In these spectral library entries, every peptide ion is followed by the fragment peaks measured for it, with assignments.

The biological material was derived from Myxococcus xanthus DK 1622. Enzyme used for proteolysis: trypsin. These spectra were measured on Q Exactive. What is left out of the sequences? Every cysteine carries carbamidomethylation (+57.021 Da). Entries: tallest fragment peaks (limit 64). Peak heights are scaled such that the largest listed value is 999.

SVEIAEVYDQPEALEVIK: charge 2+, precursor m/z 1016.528
147.112	65	y1
159.113	430	a2
175.119	116	?
185.128	109	int IA
185.165	57	?
187.108	607	b2
197.129	52	?
201.087	173	int AE
201.124	32	int VE-CO
215.139	45	int EI-CO
227.577	45	?
227.596	39	?
229.118	137	int VE
243.134	117	int EI
260.196	112	y2
296.159	37	int EIA-H2O
298.140	189	b3-H2O
300.155	106	int AEV
314.170	202	int EIA
316.150	999	b3
342.201	58	int VEI
359.264	106	y3
369.177	53	?
387.187	166	?
401.243	40	?
409.172	41	?
411.226	194	b4-H2O
413.239	101	int VEIA
425.206	49	?
429.235	350	b4
443.215	117	int EIAE
472.274	47	a5
482.261	228	b5-H2O
488.309	143	y4
498.218	47	?
500.274	202	b5
516.234	61	?
540.267	152	int PEALE
584.289	37	?
593.292	35	?
601.390	96	y5
607.501	33	?
611.301	198	b6-H2O
615.303	34	?
629.316	184	b6
639.334	159	int PEALEV
672.428	131	y6
710.375	54	b7-H2O
728.385	45	b7
898.526	617	y8
946.415	52	?
1009.557	129	y9-NH3
1026.583	165	y9
1045.486	52	?
1090.539	45	?
1141.609	396	y10
1304.672	788	y11
1403.734	325	y12
1532.764	285	y13
1603.825	316	y14
1605.807	50	?
How sure: 99%

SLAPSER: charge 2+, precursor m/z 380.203
60.045	26	a1
66.647	13	?
66.651	26	?
70.066	141	immonium P
72.082	79	?
74.061	24	?
84.045	18	immonium E-H2O
84.081	39	?
86.097	999	immonium L/I
87.056	23	?
88.040	11	?
101.071	12	?
102.056	17	immonium E
110.072	30	?
112.087	15	immonium R-NH3
115.087	11	?
129.103	45	?
131.082	27	?
136.076	10	?
141.102	11	int AP-CO
157.134	29	?
158.092	22	y1-NH3
159.076	25	?
166.114	27	?
169.098	16	int AP
173.128	353	a2
175.119	150	y1
183.113	61	b2-H2O
186.124	10	?
201.123	265	b2
217.082	12	int SE
229.118	56	?
240.097	11	?
244.627	86	y4++
245.078	15	?
257.160	20	?
272.155	32	?
272.654	61	?
274.187	29	?
280.145	14	y5++
317.194	30	?
373.135	15	?
385.220	14	?
391.194	22	y3
402.246	55	?
432.223	12	?
462.268	11	?
471.223	11	y4-NH3
488.246	143	y4
513.279	16	?
522.267	12	?
523.267	19	?
531.289	159	?
533.304	14	?
559.284	125	y5
602.328	22	?
628.307	17	?
630.322	12	?
646.316	241	?
How sure: 90%

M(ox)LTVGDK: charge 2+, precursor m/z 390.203
56.050	395	?
66.824	62	?
66.854	39	?
70.066	288	?
72.082	260	immonium V
74.061	640	immonium T
84.045	110	?
84.081	257	immonium K-NH3
86.097	999	immonium L/I
101.071	35	?
102.055	50	?
104.053	116	immonium M
110.072	98	?
112.087	38	?
113.071	32	?
115.087	34	?
120.081	193	?
129.102	278	y1-H2O
130.087	145	y1-NH3
136.076	366	?
141.102	41	?
143.118	54	?
145.097	34	?
147.113	260	y1
149.024	48	?
156.077	50	?
157.134	44	?
158.092	50	?
159.077	44	?
169.133	169	?
171.113	80	?
173.129	51	?
175.119	265	?
187.108	35	?
197.128	69	b2-CH4SO
201.123	36	?
203.084	74	?
207.113	89	?
233.132	339	a2
261.127	94	b2
262.140	47	y2
272.172	41	?
288.202	63	?
319.161	271	y3
321.677	40	?
324.194	71	?
349.198	69	?
358.203	364	precursor-CH4SO++
387.198	39	?
402.245	33	?
418.229	107	y4
462.268	114	?
496.239	36	?
499.299	54	?
517.308	37	?
519.277	248	y5
545.302	44	?
569.289	35	b6-CH4SO
602.327	152	?
618.341	36	?
624.334	45	?
632.362	49	y6
642.345	113	?
666.323	125	?
How sure: 99%

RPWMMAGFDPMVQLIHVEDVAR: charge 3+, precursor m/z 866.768
183.150	151	?
201.105	87	int PM-CO
201.122	66	?
209.103	124	?
211.144	144	?
213.087	99	int DP
218.150	307	?
228.134	159	int VQ
229.100	156	int PM
242.151	80	int QL
282.182	119	?
318.150	155	?
328.166	83	?
345.225	391	y3
413.215	377	y7++
414.234	178	?
430.230	346	?
456.228	129	int PMVQ
459.199	244	?
460.252	99	y4
487.195	237	?
546.742	208	b9++
571.272	52	b4
581.820	84	y10-NH3++
582.311	93	?
589.294	286	y5
595.267	389	b10++
639.861	97	y11++
660.789	116	b11++
661.286	151	b11++ isotope
688.364	383	y6
702.321	99	b5
710.328	163	b12++
750.326	90	?
753.912	174	y13++
754.412	212	y13++ isotope
774.362	102	b13++
775.350	54	?
825.422	999	y7
827.409	130	?
830.898	53	b14++
831.396	131	?
848.409	90	?
914.419	93	?
936.404	54	?
938.509	579	y8
977.447	117	b8
1014.011	100	?
1051.601	299	y9
1052.592	217	?
1056.499	395	?
1092.476	999	b9
1151.542	95	?
1162.618	143	y10-NH3
1179.659	270	y10
1191.544	108	?
1192.564	120	?
1278.718	112	y11
1320.566	240	b11
1419.648	182	b12
1420.635	200	?
1548.712	91	?
1566.747	99	?
1774.867	93	?
How sure: 99%

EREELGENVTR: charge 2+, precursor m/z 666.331
110.072	230	?
118.278	62	?
129.102	213	?
133.061	113	?
136.076	653	?
147.112	87	?
158.092	67	y1-NH3
159.077	127	?
174.088	75	?
175.119	516	y1
186.087	73	?
187.072	493	?
202.082	282	?
228.135	229	?
257.124	97	?
258.107	229	?
259.139	93	y2-NH3
269.123	91	b2-NH3
296.125	245	?
299.171	437	?
315.133	72	?
347.136	88	?
351.205	81	?
365.145	120	?
371.210	105	?
601.810	239	y10++
617.850	85	?
657.325	999	b5
675.341	131	y6
736.344	129	?
761.359	117	?
788.423	107	y7
832.396	280	?
865.386	122	?
902.436	133	?
917.449	80	?
957.422	109	b8
961.443	82	?
966.434	90	?
1046.509	137	y9
1234.165	84	?
How sure: 99%

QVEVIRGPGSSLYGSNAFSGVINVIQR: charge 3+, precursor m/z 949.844
197.128	89	?
200.140	232	a2
213.160	52	int VI
219.149	50	?
223.144	96	?
226.119	91	?
228.135	190	b2
241.155	52	?
273.118	47	int SNA
276.170	101	?
282.171	56	?
284.186	208	?
300.182	52	?
303.177	230	y2
330.141	54	int GSNA
357.177	54	b3
404.220	46	?
416.260	248	y3
456.245	85	b4
493.202	52	?
505.170	107	?
517.304	52	?
546.796	89	b11-H2O++
594.328	46	?
629.373	402	y5
708.403	46	b6-NH3
725.424	80	b6
739.446	177	?
742.457	498	y6
813.914	119	b16-H2O++
817.440	166	?
841.526	109	y7
849.432	123	b17-H2O++
849.928	288	b17-NH3++
858.434	135	b17++
898.545	648	y8
909.450	137	?
932.499	45	?
943.844	49	precursor-H2O+++
985.580	999	y9
987.433	45	?
1075.551	51	?
1090.537	103	?
1091.537	116	?
1093.551	82	b11-NH3
1110.575	92	b11
1132.648	710	y10
1140.097	88	y22++
1147.536	50	?
1154.516	107	?
1203.682	249	y11
1206.651	167	b12-NH3
1223.687	187	b12
1246.658	44	?
1310.719	177	?
1311.196	190	?
1317.721	134	y12
1369.710	107	b13-NH3
1386.741	170	b13
1404.748	96	y13
1443.750	107	b14
1461.785	232	y14
1614.697	147	?
1624.844	103	y15
How sure: 99%